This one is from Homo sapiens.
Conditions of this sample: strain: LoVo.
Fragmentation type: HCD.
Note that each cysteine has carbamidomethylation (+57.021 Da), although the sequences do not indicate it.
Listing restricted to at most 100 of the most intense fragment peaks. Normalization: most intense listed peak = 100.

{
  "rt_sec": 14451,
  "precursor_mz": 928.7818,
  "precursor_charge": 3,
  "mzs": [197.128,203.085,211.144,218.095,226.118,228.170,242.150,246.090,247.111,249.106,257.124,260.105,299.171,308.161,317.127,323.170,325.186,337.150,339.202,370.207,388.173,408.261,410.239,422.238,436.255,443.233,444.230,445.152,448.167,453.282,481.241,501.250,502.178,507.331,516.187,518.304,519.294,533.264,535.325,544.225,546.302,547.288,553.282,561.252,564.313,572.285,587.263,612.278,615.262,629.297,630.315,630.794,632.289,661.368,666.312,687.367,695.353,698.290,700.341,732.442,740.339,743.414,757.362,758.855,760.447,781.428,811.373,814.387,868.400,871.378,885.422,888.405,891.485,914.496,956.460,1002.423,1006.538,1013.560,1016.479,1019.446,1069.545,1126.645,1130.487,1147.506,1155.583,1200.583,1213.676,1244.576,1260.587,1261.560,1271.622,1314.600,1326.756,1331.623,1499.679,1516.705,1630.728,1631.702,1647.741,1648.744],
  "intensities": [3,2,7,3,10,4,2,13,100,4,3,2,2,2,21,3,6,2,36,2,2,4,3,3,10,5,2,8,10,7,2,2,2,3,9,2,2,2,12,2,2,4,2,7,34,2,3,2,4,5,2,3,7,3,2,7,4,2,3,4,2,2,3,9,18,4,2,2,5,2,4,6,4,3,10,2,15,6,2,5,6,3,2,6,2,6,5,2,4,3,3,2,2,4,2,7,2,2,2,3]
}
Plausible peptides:
* NMAMLAQQMQLANAMMPGAPLQPVPM	firm
Chemical formula: C118H198N32O33S6; Theoretical neutral mass: 2783.3123 Da; Cleavages seen: 16 of 25; Protein's organism: Homo sapiens; Order not fixed by the main ion series: N1-M2, N13-A14, P17-A19, P20-Q22, P23-V24, P25-M26
What each peak is: 197.128 -> internal PV, 203.085 -> internal MA, 211.144 -> internal PL, 218.095 -> a2, 226.118 -> internal QP, 242.150 -> internal QL, 246.090 -> b2, 247.111 -> y2, 257.124 -> internal QQ, 260.105 -> internal QM, 299.171 -> internal LAN, 317.127 -> b3, 323.170 -> internal PGAP, 325.186 -> internal QPV, 339.202 -> internal PLQ, 370.207 -> internal LANA, 410.239 -> internal APLQ, 422.238 -> internal QPVP, 436.255 -> internal PLQP, 443.233 -> y4, 444.230 -> internal MLAQ, 448.167 -> b4, 501.250 -> internal QMQL, 535.325 -> internal PLQPV, 544.225 -> b5-NH3, 561.252 -> b5, 564.313 -> internal PGAPLQ, 615.262 -> b6-NH3, 632.289 -> b6, 781.428 -> y7, 871.378 -> b8-NH3, 888.405 -> b8, 1002.423 -> b9-NH3, 1006.538 -> y10, 1019.446 -> b9, 1130.487 -> b10-NH3, 1147.506 -> b10, 1260.587 -> b11, 1314.600 -> b12-NH3, 1331.623 -> b12, 1499.679 -> b14-NH3, 1516.705 -> b14, 1630.728 -> b15-NH3, 1647.741 -> b15, 1648.744 -> b15 13C